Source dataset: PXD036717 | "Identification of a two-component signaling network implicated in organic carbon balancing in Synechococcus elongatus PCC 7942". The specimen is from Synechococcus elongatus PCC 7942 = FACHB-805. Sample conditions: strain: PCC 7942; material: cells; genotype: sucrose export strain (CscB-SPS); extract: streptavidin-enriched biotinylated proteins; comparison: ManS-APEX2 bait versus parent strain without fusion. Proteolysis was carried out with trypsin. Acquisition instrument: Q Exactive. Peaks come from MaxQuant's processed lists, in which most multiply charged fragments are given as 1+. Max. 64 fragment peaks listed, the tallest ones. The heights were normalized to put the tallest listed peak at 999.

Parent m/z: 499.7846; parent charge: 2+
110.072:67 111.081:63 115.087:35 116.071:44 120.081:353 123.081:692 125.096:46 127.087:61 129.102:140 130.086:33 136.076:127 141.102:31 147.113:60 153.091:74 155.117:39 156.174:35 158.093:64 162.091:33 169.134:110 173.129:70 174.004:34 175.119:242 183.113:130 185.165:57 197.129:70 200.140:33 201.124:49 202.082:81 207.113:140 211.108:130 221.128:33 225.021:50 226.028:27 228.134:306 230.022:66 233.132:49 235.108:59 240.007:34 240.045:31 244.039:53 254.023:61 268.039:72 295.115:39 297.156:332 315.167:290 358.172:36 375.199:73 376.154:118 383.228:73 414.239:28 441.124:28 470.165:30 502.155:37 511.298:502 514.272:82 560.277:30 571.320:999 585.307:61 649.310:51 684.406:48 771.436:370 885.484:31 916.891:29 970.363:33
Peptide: LNSLPVAER
Confidence in the match: 99%
PTMs: none
Error: -1.0 ppm
Observed mass: 997.555 Da
Annotated peaks: 571.320 is y5, 771.436 is y7, 297.156 is b3-H2O, 228.134 is b2, 315.167 is b3, 175.119 is y1, 211.108 is b2-NH3, 183.113 is int. SL-H2O, 169.134 is int. PV-CO, 202.082 is int. NS, 375.199 is y3, 197.129 is int. PV, 173.129 is int. SL-CO, 158.093 is y1-NH3, 201.124 is int. SL, 684.406 is y6, 358.172 is y3-NH3, 200.140 is a2, 885.484 is y8